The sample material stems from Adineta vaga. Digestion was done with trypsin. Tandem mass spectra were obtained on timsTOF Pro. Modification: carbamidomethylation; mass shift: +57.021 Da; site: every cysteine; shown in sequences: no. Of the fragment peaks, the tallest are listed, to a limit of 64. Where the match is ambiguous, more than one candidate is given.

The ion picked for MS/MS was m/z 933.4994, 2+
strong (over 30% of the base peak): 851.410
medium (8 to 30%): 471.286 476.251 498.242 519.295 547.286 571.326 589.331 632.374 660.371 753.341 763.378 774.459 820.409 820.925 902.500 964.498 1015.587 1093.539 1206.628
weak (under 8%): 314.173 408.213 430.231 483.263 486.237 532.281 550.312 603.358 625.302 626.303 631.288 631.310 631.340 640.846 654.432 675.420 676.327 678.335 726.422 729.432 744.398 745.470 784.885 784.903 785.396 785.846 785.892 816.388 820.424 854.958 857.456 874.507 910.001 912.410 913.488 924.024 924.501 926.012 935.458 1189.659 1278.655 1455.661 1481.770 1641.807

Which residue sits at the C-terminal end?
Arginine, R.

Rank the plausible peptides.
LLASGFALELPQQHADR, confident, 99%

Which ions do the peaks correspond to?
314.173 is internal ALE | 498.242 is y4 | 571.326 is b6-H2O | 589.331 is b6 | 626.303 is y5 | 632.374 is a7 | 660.371 is b7 | 744.398 is b14-H2O²⁺ | 784.903 is y14²⁺ | 820.409 is y15²⁺ | 851.410 is y7 | 874.507 is a9 | 902.500 is b9 | 924.501 is precursor-H2O²⁺ | 964.498 is y8 | 1015.587 is b10 | 1093.539 is y9 | 1206.628 is y10 | 1481.770 is y13

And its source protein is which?
Hsp82 (B3G402), residues 665 to 681; it is shared, with other genes numbering 11.

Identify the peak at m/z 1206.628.
That's y10 at m/z 1206.628, in other words the last 10 residues (LELPQQHADR), charge 1+.